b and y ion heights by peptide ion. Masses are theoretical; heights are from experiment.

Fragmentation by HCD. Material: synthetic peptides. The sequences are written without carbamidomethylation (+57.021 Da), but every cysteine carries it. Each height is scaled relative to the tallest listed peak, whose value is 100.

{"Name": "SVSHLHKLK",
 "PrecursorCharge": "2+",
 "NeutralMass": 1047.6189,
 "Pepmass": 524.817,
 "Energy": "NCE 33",
 "moz": [524.28,147.11,431.77,862.53,187.11,260.20,638.43,789.44,661.34,388.25,395.22,411.20,388.29,775.49,902.52,451.76,481.30],
 "relInt": [100,39,35,28,19,19,14,12,11,10,8,8,7,7,6,5,5],
 "annotation": ["b5","y1","y7++","y7","b2","y2","y5","b7","b6","y6++","b7++","b4","y3","y6","b8","b8++","y8++"]}

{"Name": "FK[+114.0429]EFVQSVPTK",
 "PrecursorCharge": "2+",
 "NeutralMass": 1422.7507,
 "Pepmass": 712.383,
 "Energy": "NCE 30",
 "moz": [345.21,1034.55,905.51,519.26,390.21,638.85,659.37,758.44,147.11,531.31,248.16,765.39,1079.55,444.28,666.32,893.45,980.48,1276.69],
 "relInt": [100,43,18,17,14,12,12,11,10,10,9,8,8,6,5,4,4,1],
 "annotation": ["y3","y9","y8","b3","b2","y10++","y6","y7","y1","y5","y2","b5","b8","y4","b4","b6","b7","y10"]}

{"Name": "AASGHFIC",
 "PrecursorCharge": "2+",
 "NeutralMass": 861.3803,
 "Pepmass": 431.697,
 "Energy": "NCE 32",
 "moz": [179.05,143.08,720.31,571.26,424.19,576.26,791.35,439.20,292.13,633.28,684.35,230.11,286.13],
 "relInt": [100,41,32,27,16,11,10,7,6,6,6,2,2],
 "annotation": ["y1","b2","y6","b6","b5","y4","y7","y3","y2","y5","b7","b3","b6++"]}